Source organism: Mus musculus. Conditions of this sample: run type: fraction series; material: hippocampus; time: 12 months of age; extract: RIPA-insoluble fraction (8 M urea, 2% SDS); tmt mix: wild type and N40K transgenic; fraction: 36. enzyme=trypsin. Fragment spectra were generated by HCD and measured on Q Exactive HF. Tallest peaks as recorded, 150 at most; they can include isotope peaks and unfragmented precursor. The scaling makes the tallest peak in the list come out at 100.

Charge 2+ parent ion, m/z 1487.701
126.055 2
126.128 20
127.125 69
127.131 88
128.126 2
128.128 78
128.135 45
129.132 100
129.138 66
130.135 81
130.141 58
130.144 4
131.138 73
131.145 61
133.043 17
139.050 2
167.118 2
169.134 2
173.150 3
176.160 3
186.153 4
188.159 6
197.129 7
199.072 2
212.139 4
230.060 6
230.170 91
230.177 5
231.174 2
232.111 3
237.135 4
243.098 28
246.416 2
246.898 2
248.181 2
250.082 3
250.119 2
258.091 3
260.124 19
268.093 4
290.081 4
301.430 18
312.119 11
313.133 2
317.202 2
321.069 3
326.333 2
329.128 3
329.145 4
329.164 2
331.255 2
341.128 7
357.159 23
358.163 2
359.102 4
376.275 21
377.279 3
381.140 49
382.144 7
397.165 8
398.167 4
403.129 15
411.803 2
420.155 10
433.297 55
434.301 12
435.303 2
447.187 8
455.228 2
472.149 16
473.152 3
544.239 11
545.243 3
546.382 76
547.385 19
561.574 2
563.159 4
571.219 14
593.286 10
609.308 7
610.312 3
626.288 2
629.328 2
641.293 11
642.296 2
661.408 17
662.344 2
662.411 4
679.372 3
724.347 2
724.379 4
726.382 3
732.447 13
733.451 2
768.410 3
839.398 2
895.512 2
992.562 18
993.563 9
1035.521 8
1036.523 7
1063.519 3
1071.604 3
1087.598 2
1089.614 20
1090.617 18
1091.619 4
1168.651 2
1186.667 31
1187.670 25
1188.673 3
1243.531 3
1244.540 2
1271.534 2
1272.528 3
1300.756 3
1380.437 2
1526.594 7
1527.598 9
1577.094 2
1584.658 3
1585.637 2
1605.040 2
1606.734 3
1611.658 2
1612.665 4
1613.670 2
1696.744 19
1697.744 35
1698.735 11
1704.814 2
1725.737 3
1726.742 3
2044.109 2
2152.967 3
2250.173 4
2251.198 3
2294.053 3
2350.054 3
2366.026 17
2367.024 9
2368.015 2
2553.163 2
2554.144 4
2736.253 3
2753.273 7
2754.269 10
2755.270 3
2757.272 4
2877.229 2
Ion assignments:
mz,ion
376.275,y1 +K[+229.1629]
433.297,y2 +G
546.382,y3 +L
661.408,y4 +D
732.447,y5 +A
895.512,y6 +Y
992.562,y7 +P
1089.614,y8 +P
1186.667,y9 +P
243.098,b2 +[+42.0106]-AE
403.129,b3 +C[+57.0215]
563.159,b4 +C[+57.0215]
1271.534,b10
1071.604,y8-H2O
1168.651,y9-H2O
1611.658,b13-CH4SO
1243.531,a10
357.159,int C[+57.0215]VP
447.187,int PYAD
455.228,int PPPY
544.239,int PPYAD
610.312,int PVC[+57.0215]PR
641.293,int PPPYAD
133.043,imm(C(cam))
230.170,intact tag
126.128,reporter ion
127.125,reporter ion
127.131,reporter ion
128.126,reporter ion
128.128,reporter ion
128.135,reporter ion
129.132,reporter ion
129.138,reporter ion
130.135,reporter ion
130.141,reporter ion
130.144,reporter ion
131.138,reporter ion
131.145,reporter ion
231.174,intact tag isotope
358.163,int C[+57.0215]VP isotope
377.279,y1 isotope
434.301,y2 isotope
435.303,y2 2nd isotope
545.243,int PPYAD isotope
547.385,y3 isotope
642.296,int PPPYAD isotope
662.411,y4 isotope
733.451,y5 isotope
993.563,y7 isotope
1090.617,y8 isotope
1091.619,y8 2nd isotope
1187.670,y9 isotope
1188.673,y9 2nd isotope
1244.540,a10 isotope
1272.528,b10 isotope
1612.665,b13-CH4SO isotope
1613.670,b13-CH4SO 2nd isotope
Candidates, best first:
* [+42.0106]-AEC[+57.0215]C[+57.0215]VPVC[+57.0215]PRPM[+15.9949]C[+57.0215]IPPPYADLGK[+229.1629] [confident, 99%]
Chemical formula: C125[13C]4H205N32[15N]O37S5
Bonds covered: 13 of 22
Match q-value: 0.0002
Protein match: Non-selective voltage-gated ion channel VDAC2 (Vdac2, Q60930)
Organism: Mus musculus
Observed mass: 2973.387 Da
Residues the ladder does not order: A1-E2, V5-R10, P11-I14